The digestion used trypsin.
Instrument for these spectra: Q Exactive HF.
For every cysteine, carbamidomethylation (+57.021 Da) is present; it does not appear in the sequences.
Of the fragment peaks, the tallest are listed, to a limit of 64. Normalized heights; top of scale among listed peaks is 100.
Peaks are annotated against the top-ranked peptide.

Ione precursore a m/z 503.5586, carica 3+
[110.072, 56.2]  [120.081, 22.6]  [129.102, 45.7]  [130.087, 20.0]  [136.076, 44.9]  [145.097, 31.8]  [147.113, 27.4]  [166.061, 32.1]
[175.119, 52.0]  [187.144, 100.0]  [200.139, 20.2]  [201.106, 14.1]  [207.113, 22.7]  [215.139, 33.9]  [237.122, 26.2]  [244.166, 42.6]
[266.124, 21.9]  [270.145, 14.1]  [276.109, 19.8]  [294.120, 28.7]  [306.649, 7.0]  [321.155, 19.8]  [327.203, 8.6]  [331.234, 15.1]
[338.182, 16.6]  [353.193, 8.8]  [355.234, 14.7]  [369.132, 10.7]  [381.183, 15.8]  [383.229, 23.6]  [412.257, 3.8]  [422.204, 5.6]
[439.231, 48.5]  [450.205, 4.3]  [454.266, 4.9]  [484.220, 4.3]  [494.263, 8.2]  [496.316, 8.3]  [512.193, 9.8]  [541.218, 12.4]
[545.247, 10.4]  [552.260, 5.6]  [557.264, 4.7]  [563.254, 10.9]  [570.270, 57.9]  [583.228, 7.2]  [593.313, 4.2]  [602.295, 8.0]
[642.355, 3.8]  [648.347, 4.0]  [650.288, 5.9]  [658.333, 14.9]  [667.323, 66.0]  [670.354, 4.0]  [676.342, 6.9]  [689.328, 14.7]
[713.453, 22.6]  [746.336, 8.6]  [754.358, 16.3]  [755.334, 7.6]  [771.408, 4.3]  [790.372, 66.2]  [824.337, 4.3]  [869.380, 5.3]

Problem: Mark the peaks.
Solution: 175.119 y1+ +R | 338.182 y2+ +Y | 439.231 y3+ +T | 570.270 y4+ +M | 667.323 y5+ +P | 754.358 y6+ +S | 869.380 y7+ +D | 381.183 b4+ | 541.218 b5+ +C | 321.155 y2-NH3+ | 422.204 y3-NH3+ | 552.260 y4-H2O+ | 824.337 b8-H2O+ | 145.097 a2+ | 353.193 a4+ | 369.132 internal AHC | 512.193 internal HCVD | 110.072 imm(H) | 136.076 imm(Y)

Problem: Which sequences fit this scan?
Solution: TAAHCVDSPMTYR
Estimated confidence: confident, 99%

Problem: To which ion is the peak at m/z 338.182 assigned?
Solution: The peak at m/z 338.182 is assigned to y2+, which represents the last 2 residues (YR), charge 1+.